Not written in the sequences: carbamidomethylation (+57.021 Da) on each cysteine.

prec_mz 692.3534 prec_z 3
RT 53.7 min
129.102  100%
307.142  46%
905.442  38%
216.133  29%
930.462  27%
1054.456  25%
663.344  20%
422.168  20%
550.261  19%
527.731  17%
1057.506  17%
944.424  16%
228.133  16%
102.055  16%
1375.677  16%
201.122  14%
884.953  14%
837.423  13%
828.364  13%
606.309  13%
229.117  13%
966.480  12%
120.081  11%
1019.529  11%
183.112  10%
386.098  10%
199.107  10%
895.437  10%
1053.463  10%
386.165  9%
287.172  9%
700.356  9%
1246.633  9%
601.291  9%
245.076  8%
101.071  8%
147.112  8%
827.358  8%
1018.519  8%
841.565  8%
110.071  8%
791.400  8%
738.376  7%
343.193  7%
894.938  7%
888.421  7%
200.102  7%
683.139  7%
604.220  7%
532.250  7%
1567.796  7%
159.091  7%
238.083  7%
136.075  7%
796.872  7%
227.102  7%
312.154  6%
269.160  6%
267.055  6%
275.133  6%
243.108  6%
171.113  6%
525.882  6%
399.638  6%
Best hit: SKADAQVEDLLNQLKDCK
Est. probability: 0.99
Modified residues: only the fixed ones | Chemical formula: C86H147N25O32S | Calculated monoisotopic mass: 2074.0365 Da | Error: +0.9 ppm | Bonds covered: 15 of 17 | Protein match: Major antigen-like (LOC116302485, A0A6P8ILG1) | Residues: 2693-2710 | Observed mass: 2074.038 Da
Ions assigned: 101.071 Q immonium; 102.055 E immonium; 129.102 y1-H2O; 147.112 y1; 199.107 b2-NH3; 200.102 int. AQ; 201.122 int. VE-CO; 216.133 b2; 228.133 int. QV; 229.117 int. VE; 243.108 int. NQ; 245.076 int. ED; 269.160 b3-H2O; 287.172 b3; 307.142 y2; 386.165 int. ADAQ; 422.168 y3; 532.250 y4-H2O; 550.261 y4; 601.291 b6; 663.344 y5; 700.356 b7; 791.400 y6; 837.423 y14++; 884.953 b16++; 888.421 y7-NH3; 894.938 y15++; 895.437 y15++ M+1; 905.442 y7; 930.462 y16++; 944.424 b9; 1018.519 y8; 1057.506 b10; 1246.633 y10; 1375.677 y11

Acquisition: This one is from Actinia fragacea. Conditions of this sample: extract: SDT buffer protein extract, trypsin digest. The protein sample was treated with trypsin for digestion. Acquired on Q Exactive HF.